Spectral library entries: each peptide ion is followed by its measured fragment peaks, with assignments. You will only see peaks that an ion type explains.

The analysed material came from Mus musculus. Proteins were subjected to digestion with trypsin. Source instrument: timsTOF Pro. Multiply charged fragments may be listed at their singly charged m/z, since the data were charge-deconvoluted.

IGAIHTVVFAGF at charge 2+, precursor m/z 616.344
1231.681[75] <p+>
1118.604[3] <y11+>
1066.603[47] <b11+>
1048.584[2] <b11-H2O+>
1009.584[90] <b10+>
990.536[2] <y9+>
981.585[15] <a10+>
938.542[99] <b9+>
920.525[2] <b9-H2O+>
910.543[5] <a9+>
791.476[100] <b8+>
773.465[6] <b8-H2O+>
763.480[4] <a8+>
692.412[35] <b7+>
674.394[7] <b7-H2O+>
593.341[7] <b6+>
540.281[6] <y5+>
492.291[7] <b5+>
441.212[14] <y4+>
396.240[2] <b8++>
355.233[1] <b4+>
300.191[2] <internal TVV>
294.144[12] <y3+>
223.104[2] <y2+>
219.111[2] <internal FA>
How sure: confident, 99%

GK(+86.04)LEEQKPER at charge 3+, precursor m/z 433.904
1299.696[59] <p+>
1242.661[17] <y9+>
1028.535[100] <y8+>
786.411[12] <y6+>
657.360[4] <y5+>
529.307[4] <y4+>
458.233[11] <y7++>
401.216[11] <y3+>
385.246[5] <b3+>
272.160[7] <b2+>
How sure: fairly confident, 90%